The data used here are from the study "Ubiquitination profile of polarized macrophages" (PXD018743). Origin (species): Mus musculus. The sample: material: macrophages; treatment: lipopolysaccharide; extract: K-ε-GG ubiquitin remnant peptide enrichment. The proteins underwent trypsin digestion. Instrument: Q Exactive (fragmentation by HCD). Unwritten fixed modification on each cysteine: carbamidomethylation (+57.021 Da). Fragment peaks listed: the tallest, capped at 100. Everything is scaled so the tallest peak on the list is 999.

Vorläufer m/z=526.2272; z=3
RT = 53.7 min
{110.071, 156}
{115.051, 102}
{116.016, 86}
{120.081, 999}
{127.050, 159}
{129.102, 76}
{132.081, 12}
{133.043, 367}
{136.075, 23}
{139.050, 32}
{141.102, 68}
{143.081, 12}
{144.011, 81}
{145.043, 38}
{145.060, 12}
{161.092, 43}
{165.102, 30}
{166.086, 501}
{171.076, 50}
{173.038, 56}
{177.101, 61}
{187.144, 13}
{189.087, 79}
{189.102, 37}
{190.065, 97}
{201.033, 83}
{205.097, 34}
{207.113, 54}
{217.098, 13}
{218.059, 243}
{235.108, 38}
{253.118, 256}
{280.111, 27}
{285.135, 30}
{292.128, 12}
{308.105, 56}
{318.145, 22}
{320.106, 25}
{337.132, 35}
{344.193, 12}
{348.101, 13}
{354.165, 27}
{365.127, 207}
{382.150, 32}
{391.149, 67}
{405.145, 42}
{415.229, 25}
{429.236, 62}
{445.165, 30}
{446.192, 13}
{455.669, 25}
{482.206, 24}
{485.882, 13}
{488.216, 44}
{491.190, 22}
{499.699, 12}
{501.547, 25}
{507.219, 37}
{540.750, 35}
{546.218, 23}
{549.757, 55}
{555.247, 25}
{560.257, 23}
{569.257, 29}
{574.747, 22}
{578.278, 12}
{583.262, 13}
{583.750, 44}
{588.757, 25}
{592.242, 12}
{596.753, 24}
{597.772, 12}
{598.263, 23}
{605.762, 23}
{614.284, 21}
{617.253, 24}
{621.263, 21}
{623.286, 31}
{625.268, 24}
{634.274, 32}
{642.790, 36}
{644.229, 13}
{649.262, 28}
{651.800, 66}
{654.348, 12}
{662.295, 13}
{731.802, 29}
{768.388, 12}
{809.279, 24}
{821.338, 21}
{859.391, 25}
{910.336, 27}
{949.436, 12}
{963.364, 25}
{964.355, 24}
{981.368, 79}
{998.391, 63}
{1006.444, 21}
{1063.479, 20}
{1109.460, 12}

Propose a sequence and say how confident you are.
CGFCFHTAK[GG]TSF
Reliability: 99%
Runners-up: none in contention

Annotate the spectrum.
110.07 = H immonium, 120.08 = F immonium, 133.04 = a(1), 161.09 = TS-CO internal, 166.09 = y(1), 171.08 = TS-H2O internal, 177.10 = GF-CO internal, 189.09 = TS internal, 190.07 = a(2), 205.10 = GF internal, 218.06 = b(2), 235.11 = y(2)-H2O, 253.12 = y(2), 280.11 = FC-CO internal, 285.14 = FH internal, 308.11 = FC internal, 337.13 = a(3), 344.19 = K[GG]T internal, 354.17 = y(3), 365.13 = b(3), 405.15 = b(6)^2, 415.23 = TAK[GG] internal, 445.17 = CFH internal, 455.67 = b(7)^2, 491.19 = b(8)^2, 597.77 = y(9)-H2O^2, 598.26 = y(9)-NH3^2, 768.39 = y(6), 809.28 = b(6), 910.34 = b(7), 963.36 = b(8)-H2O, 981.37 = b(8)

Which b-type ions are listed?
b2, b3, b6, b7 and b8.